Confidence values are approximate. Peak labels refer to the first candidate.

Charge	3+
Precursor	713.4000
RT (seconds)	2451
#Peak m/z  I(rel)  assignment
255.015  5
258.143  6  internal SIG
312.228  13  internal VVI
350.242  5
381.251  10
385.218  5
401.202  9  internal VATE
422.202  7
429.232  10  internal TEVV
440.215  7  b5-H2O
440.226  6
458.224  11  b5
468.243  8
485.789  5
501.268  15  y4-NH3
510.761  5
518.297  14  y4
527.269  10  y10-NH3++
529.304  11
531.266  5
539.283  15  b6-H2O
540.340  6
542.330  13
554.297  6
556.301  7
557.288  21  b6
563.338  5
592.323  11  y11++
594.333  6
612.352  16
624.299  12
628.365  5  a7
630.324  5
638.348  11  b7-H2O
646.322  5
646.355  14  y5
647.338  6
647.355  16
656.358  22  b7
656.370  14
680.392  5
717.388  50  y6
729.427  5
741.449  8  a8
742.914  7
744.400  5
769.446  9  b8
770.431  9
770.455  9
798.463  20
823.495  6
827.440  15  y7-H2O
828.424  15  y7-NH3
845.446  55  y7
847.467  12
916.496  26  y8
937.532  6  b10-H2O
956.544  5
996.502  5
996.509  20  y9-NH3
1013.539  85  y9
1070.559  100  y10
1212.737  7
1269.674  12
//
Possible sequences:
1. GVATEVVIVSIGPAQAQETIR - almost certain
PTMs: none; Intensity explained: 66%; Bonds covered: 12 of 20; Organism: Caulobacter vibrioides; Neutral mass: 2137.178 Da

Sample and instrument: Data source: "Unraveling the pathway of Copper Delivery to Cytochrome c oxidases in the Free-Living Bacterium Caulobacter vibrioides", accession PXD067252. Source organism: Caulobacter vibrioides NA1000. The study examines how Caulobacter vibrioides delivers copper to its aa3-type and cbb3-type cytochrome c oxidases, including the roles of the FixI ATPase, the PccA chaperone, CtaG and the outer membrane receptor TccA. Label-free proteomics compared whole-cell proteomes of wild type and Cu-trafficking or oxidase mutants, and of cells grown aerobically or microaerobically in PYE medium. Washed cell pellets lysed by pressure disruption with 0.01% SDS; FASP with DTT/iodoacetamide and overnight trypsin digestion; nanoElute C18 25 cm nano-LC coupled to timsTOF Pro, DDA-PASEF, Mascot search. Experimental condition: strain: NA1000; material: whole cells. enzyme=trypsin. Instrument | timsTOF Pro.